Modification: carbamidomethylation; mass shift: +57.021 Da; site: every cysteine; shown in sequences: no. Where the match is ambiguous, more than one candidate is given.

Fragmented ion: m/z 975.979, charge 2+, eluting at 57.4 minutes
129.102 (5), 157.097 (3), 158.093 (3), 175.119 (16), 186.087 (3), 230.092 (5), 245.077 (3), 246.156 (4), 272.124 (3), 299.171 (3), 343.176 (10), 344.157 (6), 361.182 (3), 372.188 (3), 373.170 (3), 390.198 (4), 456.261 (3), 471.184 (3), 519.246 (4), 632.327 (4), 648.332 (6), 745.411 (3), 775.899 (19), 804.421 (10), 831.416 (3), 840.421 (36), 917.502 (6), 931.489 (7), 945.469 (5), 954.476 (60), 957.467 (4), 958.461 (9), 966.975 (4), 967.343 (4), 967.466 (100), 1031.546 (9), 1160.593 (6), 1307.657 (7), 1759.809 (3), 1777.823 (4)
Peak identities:
| m/z | ion |
|---|---|
| 175.12 | y1 |
| 361.18 | y3 |
| 648.33 | y6 |
| 804.42 | y8 |
| 917.50 | y9 |
| 1031.55 | y10 |
| 1160.59 | y11 |
| 1307.66 | y12 |
| 775.90 | y14²⁺ |
| 840.42 | y15²⁺ |
| 157.10 | b1 |
| 272.12 | b2 |
| 158.09 | y1-NH3 |
| 343.18 | y3-H2O |
| 344.16 | y3-NH3 |
| 456.26 | y4-H2O |
| 831.42 | y15-H2O²⁺ |
| 1777.82 | y16-NH3 |
| 1759.81 | b16-NH3 |
| 129.10 | a1 |
| 373.17 | a3 |
| 966.98 | precursor-H2O²⁺ |
| 967.47 | precursor-NH3²⁺ |
| 245.08 | internal-DE |
Candidates, best first: {"[+43.0058]-LDESRFENLGVSSLGER": "99%"}
Modified residues: carbamylation on the N-terminus
Formula: C81H131N25O31
Theoretical neutral mass: 1949.9443 Da
Intensity explained: 69%
Backbone bonds with an ion: 11 of 16
Protein's organism: Homo sapiens
Precursor neutral mass: 1949.943 Da

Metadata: The analysed material came from Homo sapiens. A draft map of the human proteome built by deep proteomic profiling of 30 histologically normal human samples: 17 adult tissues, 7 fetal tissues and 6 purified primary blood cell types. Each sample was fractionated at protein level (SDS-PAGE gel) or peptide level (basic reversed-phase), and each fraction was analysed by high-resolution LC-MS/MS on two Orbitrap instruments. Sample details: clinical group: histologically normal; time: adult; material: monocytes; extract: basic reversed-phase peptide fractionation; method: basic reversed-phase fractionation, LTQ Orbitrap Elite; fraction: 08. Precursor fragmentation: HCD.